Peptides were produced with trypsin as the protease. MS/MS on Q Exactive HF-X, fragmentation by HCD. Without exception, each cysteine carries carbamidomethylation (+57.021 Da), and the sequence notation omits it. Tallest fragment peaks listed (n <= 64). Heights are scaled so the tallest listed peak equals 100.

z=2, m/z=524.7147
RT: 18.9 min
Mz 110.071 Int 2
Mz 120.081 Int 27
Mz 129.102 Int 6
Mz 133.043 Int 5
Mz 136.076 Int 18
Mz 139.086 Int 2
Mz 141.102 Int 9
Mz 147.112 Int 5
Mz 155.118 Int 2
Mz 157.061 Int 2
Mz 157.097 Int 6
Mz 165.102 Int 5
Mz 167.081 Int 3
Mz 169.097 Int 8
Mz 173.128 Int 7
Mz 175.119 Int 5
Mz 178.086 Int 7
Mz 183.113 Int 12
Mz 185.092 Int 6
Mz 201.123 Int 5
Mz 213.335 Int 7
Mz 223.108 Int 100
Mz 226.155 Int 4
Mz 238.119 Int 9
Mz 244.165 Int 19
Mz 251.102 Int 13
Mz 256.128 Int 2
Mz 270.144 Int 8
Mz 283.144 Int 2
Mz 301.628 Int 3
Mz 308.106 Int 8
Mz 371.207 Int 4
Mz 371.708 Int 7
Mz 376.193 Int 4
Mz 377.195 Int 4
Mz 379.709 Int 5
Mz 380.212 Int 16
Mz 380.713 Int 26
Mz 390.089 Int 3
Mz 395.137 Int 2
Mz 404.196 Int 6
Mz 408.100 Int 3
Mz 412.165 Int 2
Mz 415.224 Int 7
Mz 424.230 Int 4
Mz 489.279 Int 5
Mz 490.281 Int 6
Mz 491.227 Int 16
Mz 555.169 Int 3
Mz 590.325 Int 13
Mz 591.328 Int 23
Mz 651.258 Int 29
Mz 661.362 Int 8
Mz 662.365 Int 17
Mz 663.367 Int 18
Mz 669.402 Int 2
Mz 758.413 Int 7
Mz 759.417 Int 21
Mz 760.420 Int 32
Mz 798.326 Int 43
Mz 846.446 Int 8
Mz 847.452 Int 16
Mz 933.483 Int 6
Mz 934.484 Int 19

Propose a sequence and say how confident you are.
SYFCSCPK, firm, 99%

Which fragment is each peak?
120.081 imm F | 129.102 y1-H2O | 133.043 imm C(cam) | 136.076 imm Y | 147.112 y1 | 223.108 a2 | 226.155 y2-H2O | 244.165 y2 | 251.102 b2 | 390.089 internal CSC-H2O | 395.137 internal FCS | 404.196 y3 | 408.100 internal CSC | 491.227 y4 | 555.169 internal FCSC | 651.258 y5 | 798.326 y6
Apparently also in the isolation window: LSSPATLNSR, charge 2, m/z 523.28; its peaks: 175.119 y1 | 201.123 b2 | 376.193 y3 | 489.279 y4 | 590.325 y5 | 661.362 y6 | 758.413 y7